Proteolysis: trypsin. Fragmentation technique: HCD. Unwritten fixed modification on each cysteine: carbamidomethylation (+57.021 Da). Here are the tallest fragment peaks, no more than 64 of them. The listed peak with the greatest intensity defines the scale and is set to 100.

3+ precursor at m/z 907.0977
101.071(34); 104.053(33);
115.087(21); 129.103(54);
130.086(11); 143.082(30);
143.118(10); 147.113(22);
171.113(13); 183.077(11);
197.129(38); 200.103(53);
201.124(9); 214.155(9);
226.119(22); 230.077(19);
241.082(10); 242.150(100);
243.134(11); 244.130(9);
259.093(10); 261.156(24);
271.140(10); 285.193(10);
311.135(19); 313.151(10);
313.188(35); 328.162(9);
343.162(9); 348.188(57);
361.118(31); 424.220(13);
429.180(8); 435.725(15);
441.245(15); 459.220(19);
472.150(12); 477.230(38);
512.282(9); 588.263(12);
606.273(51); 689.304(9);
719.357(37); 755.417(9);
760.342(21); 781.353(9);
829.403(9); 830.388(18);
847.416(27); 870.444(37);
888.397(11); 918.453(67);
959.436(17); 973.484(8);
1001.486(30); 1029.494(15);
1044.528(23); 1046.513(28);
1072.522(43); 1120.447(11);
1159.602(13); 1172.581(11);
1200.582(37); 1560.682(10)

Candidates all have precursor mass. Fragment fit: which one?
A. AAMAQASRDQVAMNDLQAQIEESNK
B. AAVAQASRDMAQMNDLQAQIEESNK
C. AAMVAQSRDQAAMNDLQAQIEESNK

B; AAVAQASRDMAQMNDLQAQIEESNK.

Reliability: 0.99
Assignments: imm Q at 101.07, imm M at 104.05, a2 at 115.09, y1-H2O at 129.10, y1-NH3 at 130.09, b2 at 143.08, int AV-CO at 143.12, y1 at 147.11, int AV at 171.11, int AQ at 200.10, a3 at 214.16, int ND at 230.08, int EE-H2O at 241.08, b3 at 242.15, int IE at 243.13, y2-NH3 at 244.13, int EE at 259.09, y2 at 261.16, int AQA at 271.14, a4 at 285.19, b4 at 313.19, int QAQ at 328.16, int NDL at 343.16, y3 at 348.19, int MND at 361.12, b9 2+ at 435.73, b5 at 441.25, y4-H2O at 459.22, y4 at 477.23, b6 at 512.28, y5-H2O at 588.26, y5 at 606.27, y6 at 719.36, b8 at 755.42, y7-H2O at 829.40, y7-NH3 at 830.39, y7 at 847.42, b9 at 870.44, y8 at 918.45, a10 at 973.48, b10 at 1001.49, y9-NH3 at 1029.49, a11 at 1044.53, y9 at 1046.51, b11 at 1072.52, y10 at 1159.60, a12 at 1172.58, b12 at 1200.58, b15 at 1560.68